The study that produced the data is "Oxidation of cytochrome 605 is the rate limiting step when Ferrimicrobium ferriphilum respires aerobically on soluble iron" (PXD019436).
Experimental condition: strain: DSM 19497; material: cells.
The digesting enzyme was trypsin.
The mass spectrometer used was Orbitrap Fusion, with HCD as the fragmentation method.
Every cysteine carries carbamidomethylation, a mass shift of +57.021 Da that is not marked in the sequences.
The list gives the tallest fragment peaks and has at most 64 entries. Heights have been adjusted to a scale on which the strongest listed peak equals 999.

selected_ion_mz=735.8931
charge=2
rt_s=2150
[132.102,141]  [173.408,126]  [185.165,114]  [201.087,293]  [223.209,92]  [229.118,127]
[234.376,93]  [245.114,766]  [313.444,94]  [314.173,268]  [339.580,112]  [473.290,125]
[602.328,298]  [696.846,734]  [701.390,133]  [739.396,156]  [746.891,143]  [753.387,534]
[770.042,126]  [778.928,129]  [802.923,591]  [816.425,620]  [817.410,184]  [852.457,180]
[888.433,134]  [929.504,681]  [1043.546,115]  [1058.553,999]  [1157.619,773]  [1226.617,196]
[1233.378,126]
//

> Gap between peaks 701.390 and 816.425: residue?
The gap is 115.035, which matches aspartate (D), residue mass 115.027.

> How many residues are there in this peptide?
It has 13 residues.

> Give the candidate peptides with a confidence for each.
EAIVELDVEQVAR (99%)

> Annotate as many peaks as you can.
201.087 is b2; 229.118 is internal VE; 314.173 is b3; 473.290 is y4; 602.328 is y5; 701.390 is y6; 816.425 is y7; 929.504 is y8; 1058.553 is y9; 1157.619 is y10

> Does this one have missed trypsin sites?
Zero missed sites.

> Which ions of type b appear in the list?
b2 and b3.